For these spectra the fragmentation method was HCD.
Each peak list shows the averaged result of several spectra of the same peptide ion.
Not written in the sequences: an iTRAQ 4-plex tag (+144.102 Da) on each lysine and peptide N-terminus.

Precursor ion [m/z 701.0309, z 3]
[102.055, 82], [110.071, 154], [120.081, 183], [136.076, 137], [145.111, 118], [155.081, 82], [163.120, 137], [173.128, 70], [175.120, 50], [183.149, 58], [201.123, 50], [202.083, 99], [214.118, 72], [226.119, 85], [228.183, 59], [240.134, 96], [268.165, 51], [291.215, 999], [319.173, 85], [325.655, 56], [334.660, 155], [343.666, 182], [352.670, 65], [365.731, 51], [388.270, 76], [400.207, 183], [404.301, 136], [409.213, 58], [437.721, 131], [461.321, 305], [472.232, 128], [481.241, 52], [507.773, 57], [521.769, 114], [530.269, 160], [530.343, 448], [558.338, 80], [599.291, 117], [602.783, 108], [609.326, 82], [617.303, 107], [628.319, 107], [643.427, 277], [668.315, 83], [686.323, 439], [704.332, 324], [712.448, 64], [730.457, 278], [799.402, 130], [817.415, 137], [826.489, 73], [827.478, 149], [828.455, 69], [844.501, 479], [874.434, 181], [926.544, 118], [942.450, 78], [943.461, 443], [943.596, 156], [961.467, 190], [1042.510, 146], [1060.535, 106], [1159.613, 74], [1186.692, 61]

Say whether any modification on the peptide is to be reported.
Yes. Modification list: phosphorylation on S15.

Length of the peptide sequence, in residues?
Residue count: 18.

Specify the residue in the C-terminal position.
The residue is lysine (K).

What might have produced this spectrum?
SSPNSSLGSVVNSLS[+79.9663]GLK
Conf.: very strong

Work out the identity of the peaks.
y1 = 291.215; y2 = 404.301; y3 = 461.321; y4 = 628.319; b2 = 319.173; b4 = 530.269; b5 = 617.303; b6 = 704.332; b7 = 817.415; b8 = 874.434; b9 = 961.467; b10 = 1060.535; b11 = 1159.613; y4-98 = 530.343; y5-98 = 643.427; y6-98 = 730.457; y6-98^2 = 365.731; y7-98 = 844.501; y11-98 = 1186.692; b5-18 = 599.291; b6-18 = 686.323; b7-18 = 799.402; b9-18 = 943.461; b10-18 = 1042.510; internal SL-28 = 173.128; internal SL = 201.123; internal NS = 202.083; internal VN = 214.118; whole tag = 145.111

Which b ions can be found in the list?
b2, b4, b5, b6, b7, b8, b9, b10 and b11.

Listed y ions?
y1, y2, y3 and y4.

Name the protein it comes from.
DENN domain-containing protein 4C (Dennd4c, A6H8H2), residues 1328 to 1345.

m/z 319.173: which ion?
What appears at m/z 319.173 is b2, namely the first 2 residues (SS), charge 1+.